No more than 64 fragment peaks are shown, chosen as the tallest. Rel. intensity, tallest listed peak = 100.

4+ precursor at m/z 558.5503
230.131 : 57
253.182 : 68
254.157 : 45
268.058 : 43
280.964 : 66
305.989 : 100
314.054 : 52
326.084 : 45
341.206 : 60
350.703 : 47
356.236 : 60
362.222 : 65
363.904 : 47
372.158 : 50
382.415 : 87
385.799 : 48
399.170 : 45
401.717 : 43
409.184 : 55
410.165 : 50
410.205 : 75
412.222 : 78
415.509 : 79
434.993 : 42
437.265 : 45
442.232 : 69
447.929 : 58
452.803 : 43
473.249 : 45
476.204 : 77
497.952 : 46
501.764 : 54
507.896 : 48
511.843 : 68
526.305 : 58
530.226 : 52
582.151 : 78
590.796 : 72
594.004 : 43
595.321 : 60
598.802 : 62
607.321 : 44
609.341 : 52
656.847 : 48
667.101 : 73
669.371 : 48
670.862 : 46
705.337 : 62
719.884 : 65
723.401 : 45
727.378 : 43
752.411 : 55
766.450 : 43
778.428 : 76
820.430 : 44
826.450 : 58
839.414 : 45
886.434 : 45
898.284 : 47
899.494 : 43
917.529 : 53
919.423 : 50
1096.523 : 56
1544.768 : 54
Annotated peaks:
778.428 → y12²⁺
886.434 → b8-H2O
Candidate: DNLFVSLDRLLLEFVFQY
Match probability: 55%
Measured neutral mass: 2230.172 Da

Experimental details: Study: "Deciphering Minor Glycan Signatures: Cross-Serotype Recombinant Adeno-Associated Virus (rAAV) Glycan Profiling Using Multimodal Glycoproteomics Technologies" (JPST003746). Conditions of this sample: organism: adeno-associated virus (recombinant vector); material: purified recombinant AAV vector preparation. The sample was digested using Asp-N. Acquisition was done on timsTOF fleX MALDI-2.